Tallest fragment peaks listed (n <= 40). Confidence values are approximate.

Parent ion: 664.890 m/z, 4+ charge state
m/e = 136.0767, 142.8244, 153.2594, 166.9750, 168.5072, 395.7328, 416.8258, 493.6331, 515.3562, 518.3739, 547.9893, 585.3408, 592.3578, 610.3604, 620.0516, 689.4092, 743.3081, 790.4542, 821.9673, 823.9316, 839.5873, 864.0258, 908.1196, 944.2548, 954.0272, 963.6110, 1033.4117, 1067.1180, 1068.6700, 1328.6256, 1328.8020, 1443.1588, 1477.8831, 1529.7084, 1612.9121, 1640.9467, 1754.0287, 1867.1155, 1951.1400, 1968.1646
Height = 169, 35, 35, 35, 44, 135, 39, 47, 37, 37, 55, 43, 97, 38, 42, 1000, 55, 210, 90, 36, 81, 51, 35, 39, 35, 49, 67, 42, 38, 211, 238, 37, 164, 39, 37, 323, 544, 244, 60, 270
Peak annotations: y(3) +SEK[TMT6plex] at 592.36; y(4) +P at 689.41; y(5) +T at 790.45; y(5)++ at 395.73; b(11) at 1477.88; b(12) +Y at 1640.95; b(13) +L at 1754.03; b(14) +I at 1867.12; b(15) +T at 1968.16; b(15)-NH3 at 1951.14; immonium Y at 136.08
Shortlist:
#1 [TMT6plex]-RREPLPSLEAVYLITPSEK[TMT6plex] (confidence 90%)
Mods: a TMT 6/10/11-plex tag on the N-terminus and a TMT 6/10/11-plex tag on K19
Elemental formula: C115[13C]8H204N28[15N]2O34
Bond coverage: 6 of 18
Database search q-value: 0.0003
From protein: Syntaxin-binding protein 1 (Stxbp1, O08599)
Protein positions: 64-82
Taxon: Mus musculus
Precursor neutral mass: 2655.531 Da
Order not fixed by the main ion series: R1-V11, S17-K19

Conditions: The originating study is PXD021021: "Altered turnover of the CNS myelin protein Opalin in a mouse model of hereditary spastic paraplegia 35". Sample: Mus musculus. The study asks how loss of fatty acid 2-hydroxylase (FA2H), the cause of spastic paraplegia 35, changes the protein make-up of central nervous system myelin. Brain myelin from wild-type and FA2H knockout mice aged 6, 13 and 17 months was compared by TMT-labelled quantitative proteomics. Sample details: material: brain myelin; mixed conditions: wild type and FA2H knockout at 6, 13 and 17 months. Protease for the digest: trypsin. MS/MS acquired on LTQ Orbitrap Velos. The software merged each recognised isotope cluster into one peak at charge 1.